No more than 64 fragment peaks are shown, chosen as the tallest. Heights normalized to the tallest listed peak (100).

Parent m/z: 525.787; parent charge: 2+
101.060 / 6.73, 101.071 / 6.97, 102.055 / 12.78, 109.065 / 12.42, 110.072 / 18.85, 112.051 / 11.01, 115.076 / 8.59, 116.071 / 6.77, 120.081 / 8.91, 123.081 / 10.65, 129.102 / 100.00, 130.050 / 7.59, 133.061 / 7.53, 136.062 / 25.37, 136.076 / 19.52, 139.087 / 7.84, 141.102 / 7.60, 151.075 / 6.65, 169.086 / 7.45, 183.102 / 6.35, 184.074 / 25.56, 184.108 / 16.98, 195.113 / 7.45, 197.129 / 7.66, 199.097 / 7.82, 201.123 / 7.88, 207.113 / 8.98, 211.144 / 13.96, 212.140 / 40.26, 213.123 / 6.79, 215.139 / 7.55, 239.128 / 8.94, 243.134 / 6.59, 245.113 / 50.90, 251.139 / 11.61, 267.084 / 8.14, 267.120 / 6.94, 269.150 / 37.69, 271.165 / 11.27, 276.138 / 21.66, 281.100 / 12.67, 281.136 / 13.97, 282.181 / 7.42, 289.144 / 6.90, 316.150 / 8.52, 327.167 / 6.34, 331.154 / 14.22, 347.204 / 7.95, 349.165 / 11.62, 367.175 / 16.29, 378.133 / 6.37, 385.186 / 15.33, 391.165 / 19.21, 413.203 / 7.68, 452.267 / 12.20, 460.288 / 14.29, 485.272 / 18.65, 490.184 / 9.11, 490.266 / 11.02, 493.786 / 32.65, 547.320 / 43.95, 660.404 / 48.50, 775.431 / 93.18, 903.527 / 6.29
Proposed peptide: M(ox)KDLSLTRA (prob. 99%)
Mods: oxidation on M1
Molecular formula: C43H79N13O15S
Monoisotopic mass: 1049.5539 Da
Matched intensity: 34%
Backbone bonds with an ion: 6 of 8
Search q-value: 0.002
From protein: CREB-regulated transcription coactivator 1 (Crtc1, Q68ED7)
Position in protein: 32-40
Taxon: Mus musculus
Order taken from the database: T7-A9
Matched peaks: 775.431 is y7, 660.404 is y6, 547.320 is y5, 212.140 is b2-64, 493.786 is prec-64^2+, 276.138 is b2, 391.165 is b3, 460.288 is y4, 452.267 is y8^2+, 316.150 is int. DLS, 347.204 is y3, 327.167 is b3-64, 903.527 is y8

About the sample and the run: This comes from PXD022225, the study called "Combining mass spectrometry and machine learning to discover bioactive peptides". Sample source (organism): Mus musculus. Heat-stabilized tissue extracted with 0.5% acetic acid or 6 M urea, 10 kDa MWCO filtration, C8 StageTips, no reduction/alkylation; nano-LC C18 160 min gradient on Q Exactive/QE HF, top6 HCD DDA. No protease digestion was performed before the peptides were measured. These are HCD spectra.